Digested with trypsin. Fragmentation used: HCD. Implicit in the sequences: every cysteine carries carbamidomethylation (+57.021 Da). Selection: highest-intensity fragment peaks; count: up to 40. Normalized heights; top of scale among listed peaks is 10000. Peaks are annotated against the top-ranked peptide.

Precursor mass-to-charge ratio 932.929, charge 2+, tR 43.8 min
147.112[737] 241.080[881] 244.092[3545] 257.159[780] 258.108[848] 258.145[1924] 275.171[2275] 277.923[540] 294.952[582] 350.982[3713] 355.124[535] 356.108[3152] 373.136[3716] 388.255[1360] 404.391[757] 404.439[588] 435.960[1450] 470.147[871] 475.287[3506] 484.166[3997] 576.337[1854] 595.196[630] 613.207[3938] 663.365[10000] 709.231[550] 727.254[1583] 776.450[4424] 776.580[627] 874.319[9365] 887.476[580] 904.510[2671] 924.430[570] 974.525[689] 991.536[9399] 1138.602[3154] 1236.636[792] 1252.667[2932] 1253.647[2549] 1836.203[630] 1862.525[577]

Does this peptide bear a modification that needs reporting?
Yes, list cyclisation to pyroglutamate on the N-terminus.

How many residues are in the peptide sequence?
16 residues.

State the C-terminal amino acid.
K = lysine.

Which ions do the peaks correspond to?
m/z 147.112: y1 +K
m/z 275.171: y2 +Q
m/z 388.255: y3 +I
m/z 475.287: y4 +S
m/z 576.337: y5 +T
m/z 663.365: y6 +S
m/z 776.450: y7 +I
m/z 904.510: y8 +Q
m/z 991.536: y9 +S
m/z 1138.602: y10 +F
m/z 241.080: b2 +(pyro)-QE
m/z 356.108: b3 +D
m/z 484.166: b4 +Q
m/z 613.207: b5 +E
m/z 727.254: b6 +N
m/z 874.319: b7 +F
m/z 257.159: y2-H2O
m/z 258.145: y2-NH3
m/z 887.476: y8-NH3
m/z 974.525: y9-NH3
m/z 595.196: b5-H2O
m/z 709.231: b6-H2O
m/z 244.092: int DQ
m/z 258.108: int QE
m/z 355.124: int EDQ-H2O
m/z 373.136: int EDQ

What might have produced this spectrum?
(pyro)-QEDQENFSQISTSIQK, 99%

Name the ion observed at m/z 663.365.
That's y6 at m/z 663.365, in other words the last 6 residues (STSIQK), charge 1+.